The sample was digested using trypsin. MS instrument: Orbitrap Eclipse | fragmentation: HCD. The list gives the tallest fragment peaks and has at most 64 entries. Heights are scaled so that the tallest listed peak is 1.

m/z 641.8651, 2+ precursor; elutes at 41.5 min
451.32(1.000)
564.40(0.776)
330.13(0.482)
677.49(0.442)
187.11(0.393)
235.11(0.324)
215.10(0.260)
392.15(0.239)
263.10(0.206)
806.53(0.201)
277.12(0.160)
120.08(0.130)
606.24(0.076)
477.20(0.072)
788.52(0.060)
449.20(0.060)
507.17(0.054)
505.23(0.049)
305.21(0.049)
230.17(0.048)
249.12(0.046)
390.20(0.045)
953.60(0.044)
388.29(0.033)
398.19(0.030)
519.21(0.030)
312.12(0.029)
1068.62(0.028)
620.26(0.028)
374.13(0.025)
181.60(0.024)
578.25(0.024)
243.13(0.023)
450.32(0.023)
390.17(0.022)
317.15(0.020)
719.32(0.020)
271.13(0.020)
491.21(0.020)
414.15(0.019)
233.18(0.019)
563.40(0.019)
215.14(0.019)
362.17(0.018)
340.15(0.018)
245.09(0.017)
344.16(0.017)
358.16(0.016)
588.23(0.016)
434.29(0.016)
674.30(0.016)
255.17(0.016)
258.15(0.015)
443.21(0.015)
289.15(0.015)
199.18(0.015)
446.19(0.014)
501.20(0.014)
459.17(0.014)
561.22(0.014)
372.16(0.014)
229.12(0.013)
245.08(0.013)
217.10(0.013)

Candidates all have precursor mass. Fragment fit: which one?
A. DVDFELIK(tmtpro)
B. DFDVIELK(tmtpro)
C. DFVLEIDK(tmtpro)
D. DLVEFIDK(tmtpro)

Option A, DVDFELIK(tmtpro).

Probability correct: 99%
Fragment matches: 451.32 y1 | 564.40 y2 | 330.13 b3 | 677.49 y3 | 187.11 a2 | 235.11 internal-DF-CO | 215.10 b2 | 392.15 internal-DFE | 263.10 internal-DF | 806.53 y4 | 277.12 internal-FE | 120.08 Imm-F | 606.24 b5 | 477.20 b4 | 788.52 y4-H2O | 449.20 a4 | 505.23 internal-DFEL | 305.21 whole tag | 249.12 internal-FE-CO | 390.20 internal-FEL | 953.60 y5 | 312.12 b3-H2O | 1068.62 y6 | 374.13 internal-DFE-H2O | 578.25 a5 | 243.13 internal-EL | 719.32 b6 | 491.21 internal-VDFE | 215.14 internal-EL-CO | 362.17 internal-VDF | 588.23 b5-H2O | 434.29 y1-NH3